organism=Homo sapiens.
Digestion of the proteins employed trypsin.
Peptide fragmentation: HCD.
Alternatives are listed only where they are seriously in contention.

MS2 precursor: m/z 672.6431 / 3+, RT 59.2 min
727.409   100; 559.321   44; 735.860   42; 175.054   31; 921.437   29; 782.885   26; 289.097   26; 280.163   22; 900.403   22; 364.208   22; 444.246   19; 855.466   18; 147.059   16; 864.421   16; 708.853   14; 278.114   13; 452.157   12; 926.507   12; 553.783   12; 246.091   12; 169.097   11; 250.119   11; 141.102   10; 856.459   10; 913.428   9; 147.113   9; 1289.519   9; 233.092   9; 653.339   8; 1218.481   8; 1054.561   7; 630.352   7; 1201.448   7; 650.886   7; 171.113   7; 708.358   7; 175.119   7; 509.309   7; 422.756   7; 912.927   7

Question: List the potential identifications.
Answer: [Carbamyl]-MNYMQNHQAGAPAPSLSR
Conf.: very strong, 99%

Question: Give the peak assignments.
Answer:
ion	m/z
y7+	727.409
y5+	559.321
b1+	175.054
y17++	921.437
y15++	782.885
b2+	289.097
y5++	280.163
y7++	364.208
y9+	855.466
a1+	147.059
y16++	864.421
y14-NH3++	708.853
internal-NY	278.114
b3+	452.157
y10+	926.507
internal-AP	169.097
internal-NY-CO	250.119
internal-AP-CO	141.102
y17-NH3++ iso1	913.428
b11+	1289.519
y13++	653.339
b10+	1218.481
y11+	1054.561
y6+	630.352
b10-NH3+	1201.448
y14-H2O++	708.358
y1+	175.119
y17-NH3++	912.927

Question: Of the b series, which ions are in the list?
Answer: b1, b2, b3, b10 and b11.

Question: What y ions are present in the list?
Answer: y1, y5, y6, y7, y9, y10, y11, y13, y15, y16 and y17.

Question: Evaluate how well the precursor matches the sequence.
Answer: theoretical_mz=672.6440; error=-1.3 ppm.